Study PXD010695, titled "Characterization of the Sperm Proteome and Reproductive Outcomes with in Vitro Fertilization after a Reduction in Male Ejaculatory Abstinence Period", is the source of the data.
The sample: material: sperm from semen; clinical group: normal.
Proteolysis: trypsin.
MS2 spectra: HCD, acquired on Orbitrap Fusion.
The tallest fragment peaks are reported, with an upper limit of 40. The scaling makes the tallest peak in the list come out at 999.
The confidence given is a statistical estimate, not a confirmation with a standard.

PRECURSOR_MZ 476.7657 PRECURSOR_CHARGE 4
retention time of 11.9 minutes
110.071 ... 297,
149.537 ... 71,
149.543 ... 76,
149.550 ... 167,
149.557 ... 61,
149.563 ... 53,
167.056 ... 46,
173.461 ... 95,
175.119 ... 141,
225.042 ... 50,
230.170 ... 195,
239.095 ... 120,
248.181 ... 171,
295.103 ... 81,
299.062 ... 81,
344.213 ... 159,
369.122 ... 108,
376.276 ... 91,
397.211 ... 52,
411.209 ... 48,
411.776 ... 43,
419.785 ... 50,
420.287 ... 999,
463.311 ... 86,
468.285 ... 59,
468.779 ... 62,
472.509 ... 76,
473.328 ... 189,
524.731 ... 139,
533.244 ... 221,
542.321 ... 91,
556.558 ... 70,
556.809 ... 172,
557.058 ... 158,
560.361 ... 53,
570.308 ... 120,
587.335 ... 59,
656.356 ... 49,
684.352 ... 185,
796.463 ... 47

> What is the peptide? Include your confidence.
[TMT6plex]-NPENHEDPPLK[TMT6plex]R
Probability correct: 99%

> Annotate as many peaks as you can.
y1 = 175.119 | y5^2+ = 420.287 | y7^2+ = 542.321 | b1 = 344.213 | b3 = 570.308 | b4 = 684.352 | b5^2+ = 411.209 | b7^2+ = 533.244 | y5-NH3^2+ = 411.776 | b7-NH3^2+ = 524.731 | a4 = 656.356 | parent-NH3^4+ = 472.509 | immonium H = 110.071 | whole tag = 230.170

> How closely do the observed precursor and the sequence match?
The m/z should be 476.7652 in theory, so the error is +1.0 ppm.

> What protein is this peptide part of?
tRNA (guanine(37)-N(1))-methyltransferase (TRMT5, Q32P41), residues 480 to 491.

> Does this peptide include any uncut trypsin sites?
1, located after K11.